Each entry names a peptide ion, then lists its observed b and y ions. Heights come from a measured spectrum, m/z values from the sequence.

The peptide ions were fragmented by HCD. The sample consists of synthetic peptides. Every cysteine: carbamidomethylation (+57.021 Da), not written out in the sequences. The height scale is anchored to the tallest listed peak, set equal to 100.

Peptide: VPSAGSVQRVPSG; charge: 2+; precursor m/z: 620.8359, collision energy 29
163.07 1 y2
197.13 13 b2
260.12 36 y3
284.16 7 b3
355.20 5 b4
359.19 3 y4
412.22 2 b5
415.23 1 y8++
441.74 12 b9++
443.74 1 y9++
479.26 1 y10++
491.28 8 b10++
499.25 2 b6
515.29 7 y5
522.78 1 y11++
539.80 2 b11++
571.30 100 y12++
583.32 3 b12++
598.32 2 b7
643.35 12 y6
726.38 1 b8
742.42 7 y7
829.45 9 y8
882.48 11 b9
886.47 24 y9
957.51 15 y10
981.55 13 b10
1044.54 34 y11
1141.60 6 y12

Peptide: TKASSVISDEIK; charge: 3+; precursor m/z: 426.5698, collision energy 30
147.11 16 y1
230.15 6 b2
238.13 1 b5++
260.20 24 y2
301.19 2 b3
352.69 3 y6++
388.22 2 b4
389.24 8 y3
475.25 17 b5
504.27 14 y4
574.32 42 b6
591.30 100 y5
704.38 37 y6

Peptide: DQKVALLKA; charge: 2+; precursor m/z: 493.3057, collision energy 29
218.15 100 y2
244.09 63 b2
331.23 27 y3
371.76 25 y7++
372.19 11 b3
444.32 14 y4
471.26 32 b4
515.36 50 y5
542.29 20 b5
614.42 50 y6
655.38 49 b6
742.52 67 y7
768.46 79 b7

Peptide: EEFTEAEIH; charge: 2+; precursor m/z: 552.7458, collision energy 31
156.08 100 y1
259.09 48 b2
269.16 51 y2
350.17 8 y6++
398.20 17 y3
406.16 3 b3
423.70 6 y7++
469.24 65 y4
507.21 2 b4
598.28 56 y5
699.33 63 y6
707.29 1 b6
846.40 33 y7
975.44 1 y8

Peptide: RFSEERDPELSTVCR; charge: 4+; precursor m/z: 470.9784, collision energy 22
175.12 1 y1
217.61 2 y3++
268.14 5 y4++
311.65 5 y5++
335.15 11 y2
382.84 3 b9+++
434.22 19 y3
449.55 3 b11+++
460.71 10 b7++
509.24 10 b8++
520.25 3 b4
535.27 23 y4
573.76 100 b9++
616.81 1 y10++
622.30 22 y5
630.30 49 b10++
673.82 11 b11++
724.34 5 b12++
735.38 1 y6

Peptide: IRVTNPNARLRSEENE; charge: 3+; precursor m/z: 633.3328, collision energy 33
148.06 42 y1
262.10 16 y2
270.19 17 b2
341.21 4 b6++
369.26 5 b3
398.23 6 b7++
470.31 5 b4
511.80 18 b9++
584.35 74 b5
646.39 4 b11++
657.82 14 y11++
681.40 12 b6
714.84 12 y12++
765.37 31 y13++
795.45 4 b7
814.90 100 y14++
818.95 5 b14++
876.41 17 y7

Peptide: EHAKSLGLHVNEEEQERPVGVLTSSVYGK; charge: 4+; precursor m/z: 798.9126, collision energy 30
147.11 27 y1
204.13 83 y2
267.11 100 b2
338.15 34 b3
367.20 100 y3
466.27 13 y4
487.26 38 b9++
536.80 14 b10++
553.30 17 y5
593.82 7 b11++
640.33 13 y6
658.34 7 b12++
662.99 9 b17+++
722.86 7 b13++
723.38 11 b7
741.38 22 y7
747.37 12 b20+++
780.40 29 b21+++
786.40 27 y21+++
810.44 12 y15++
818.09 24 b22+++
836.46 12 b8
843.10 9 y23+++
851.77 6 b23+++
854.46 7 y8
874.96 9 y16++
880.78 9 b24+++
880.79 9 y24+++
909.79 18 b25+++
909.80 18 y25+++
939.48 14 y17++
952.50 36 y26+++
973.52 7 b9
976.18 55 y27+++
993.99 8 b17++
1004.01 27 y18++
1010.55 7 y10
1061.03 78 y19++
1110.56 50 y20++
1170.09 11 b21++
1179.09 11 y21++
1206.67 12 y12
1226.63 8 b22++
1235.63 8 y22++
1320.67 6 b24++
1320.69 6 y24++

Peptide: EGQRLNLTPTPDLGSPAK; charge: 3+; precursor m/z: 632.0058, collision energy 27
147.11 2 y1
187.07 1 b2
218.15 1 y2
315.20 6 y3
349.68 4 b6++
392.71 30 y8++
402.23 2 y4
406.22 12 b7++
443.24 5 y9++
456.75 21 b8++
459.26 5 y5
471.23 2 b4
491.76 28 y10++
505.27 4 b9++
542.29 5 y11++
555.80 3 b10++
572.34 10 y6
584.32 2 b5
687.37 5 y7
698.36 15 b6
784.42 69 y8
790.44 1 y15++
811.44 24 b7
882.98 1 y17++
885.47 9 y9
912.49 47 b8
982.52 100 y10
1083.57 3 y11
1110.59 6 b10